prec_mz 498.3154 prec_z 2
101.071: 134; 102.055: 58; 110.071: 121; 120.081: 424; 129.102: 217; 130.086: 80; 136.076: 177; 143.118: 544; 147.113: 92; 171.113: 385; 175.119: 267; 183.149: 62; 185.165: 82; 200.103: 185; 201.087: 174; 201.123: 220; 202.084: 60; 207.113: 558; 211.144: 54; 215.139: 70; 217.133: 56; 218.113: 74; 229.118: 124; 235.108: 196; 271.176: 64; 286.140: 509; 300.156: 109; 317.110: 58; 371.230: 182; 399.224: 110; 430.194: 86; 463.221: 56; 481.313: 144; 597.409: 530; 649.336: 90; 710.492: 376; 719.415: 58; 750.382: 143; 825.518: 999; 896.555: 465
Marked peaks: 175.119 [y1+ +R], 597.409 [y5+], 710.492 [y6+ +I], 825.518 [y7+ +D], 896.555 [y8+ +A], 171.113 [b2+ +VA], 286.140 [b3+ +D], 399.224 [b4+ +I], 271.176 [y2-NH3+], 481.313 [y4-NH3+], 143.118 [a2+], 371.230 [a4+], 183.149 [int PI-CO], 201.123 [int DI-CO], 211.144 [int PI], 229.118 [int DI], 300.156 [int ADI]
Proposed peptide: VADIVPILR [0.99]
Modifications: none
Elemental formula: C46H82N12O12
Mass error: -1.3 ppm
Matched intensity: 61%
Cleavages seen: 5 of 8
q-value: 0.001
Precursor neutral mass: 994.616 Da
Stretches of unproven order: V5-L8

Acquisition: The sample: organism: Dichocoenia stokesii; material: coral nubbin (tissue with skeleton). Enzyme: trypsin. What were the spectra measured on? Orbitrap Fusion Lumos.